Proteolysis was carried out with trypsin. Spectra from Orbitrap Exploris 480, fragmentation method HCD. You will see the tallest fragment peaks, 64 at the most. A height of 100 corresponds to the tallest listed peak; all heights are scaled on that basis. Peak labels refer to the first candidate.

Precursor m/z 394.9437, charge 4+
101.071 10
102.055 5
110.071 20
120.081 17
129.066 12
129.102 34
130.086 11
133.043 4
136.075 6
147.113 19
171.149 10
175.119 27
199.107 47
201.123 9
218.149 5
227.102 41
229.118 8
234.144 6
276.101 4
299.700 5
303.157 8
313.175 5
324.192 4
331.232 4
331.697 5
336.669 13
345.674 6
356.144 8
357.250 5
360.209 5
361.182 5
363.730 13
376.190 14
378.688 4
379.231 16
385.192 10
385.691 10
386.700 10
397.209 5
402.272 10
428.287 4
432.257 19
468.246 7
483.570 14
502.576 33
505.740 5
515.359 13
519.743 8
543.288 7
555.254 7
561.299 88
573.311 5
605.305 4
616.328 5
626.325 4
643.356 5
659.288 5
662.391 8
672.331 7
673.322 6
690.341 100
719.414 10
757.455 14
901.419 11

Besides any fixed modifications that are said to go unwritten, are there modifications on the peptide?
Yes, as follows: carbamidomethylation on C4.

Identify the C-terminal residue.
Lysine, K.

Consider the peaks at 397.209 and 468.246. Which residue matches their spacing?
The step is 71.037; alanine (A) has residue mass 71.037 and matches it.

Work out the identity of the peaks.
147.113 y1+ +K, 234.144 y2+ +S, 397.209 y3+ +Y, 199.107 y3++, 468.246 y4+ +A, 605.305 y5+ +H, 303.157 y5++, 616.328 y10++, 483.570 y12+++ +GC(+57.02), 502.576 y13+++ +G, 129.066 b2+ +AG, 555.254 b10++, 129.102 y1-H2O+, 130.086 y1-NH3+, 101.071 a2+, 102.055 immonium E, 110.071 immonium H, 133.043 immonium C(cam), 136.075 immonium Y

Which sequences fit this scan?
AGGC(+57.02)IRDLEHAYSK (very high, 99%)
Apparently also in the isolation window: AGM(+15.99)IALAK, charge 2, m/z 395.73; its peaks: 218.149 y2+, 276.101 b3+, 331.232 y3+, 402.272 y4+, 515.359 y5+, 662.391 y6+, 719.414 y7+